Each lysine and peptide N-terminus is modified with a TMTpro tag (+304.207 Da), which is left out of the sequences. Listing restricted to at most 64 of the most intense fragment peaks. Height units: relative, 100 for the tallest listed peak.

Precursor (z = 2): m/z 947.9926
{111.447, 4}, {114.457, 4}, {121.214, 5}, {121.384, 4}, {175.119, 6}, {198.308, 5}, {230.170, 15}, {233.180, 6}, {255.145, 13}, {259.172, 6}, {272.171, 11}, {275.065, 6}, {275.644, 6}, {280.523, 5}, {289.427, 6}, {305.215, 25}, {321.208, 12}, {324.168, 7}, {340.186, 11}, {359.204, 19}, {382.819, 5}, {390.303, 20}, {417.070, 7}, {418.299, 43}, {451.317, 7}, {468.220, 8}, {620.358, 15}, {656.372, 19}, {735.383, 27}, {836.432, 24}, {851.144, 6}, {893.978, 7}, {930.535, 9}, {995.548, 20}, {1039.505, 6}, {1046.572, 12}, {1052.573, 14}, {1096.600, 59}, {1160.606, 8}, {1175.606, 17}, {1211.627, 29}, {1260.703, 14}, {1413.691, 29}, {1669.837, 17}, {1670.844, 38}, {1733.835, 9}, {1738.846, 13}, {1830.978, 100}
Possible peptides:
  ISDDTPLEIM(+15.99)TSPR (0.99)
Elemental formula: C74[13C]7H136N18[15N]2O29S | Theoretical neutral mass: 1893.9678 Da | Intensity explained: 54% | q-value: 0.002 | Protein: BCAS3 microtubule associated cell migration factor (Bcas3, Q8CCN5) | Location: 638-651 | Residues whose order the peaks leave open: S2-D3, P6-L7, I9-T11
Annotation: 175.119 = y1, 255.145 = y2-NH3, 272.171 = y2, 305.215 = cleaved tag, 340.186 = PLE internal, 359.204 = y3, 390.303 = a1, 418.299 = b1, 620.358 = b3, 656.372 = y6-CH4SO, 735.383 = b4, 836.432 = b5, 995.548 = y9-CH4SO, 1046.572 = b7, 1096.600 = y10-CH4SO, 1160.606 = y10, 1175.606 = b8, 1211.627 = y11-CH4SO, 1413.691 = y13-CH4SO

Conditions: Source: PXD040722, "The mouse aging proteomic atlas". The origin of the sample is Mus musculus. The proteins underwent trypsin digestion. Data acquired on Orbitrap Fusion Lumos.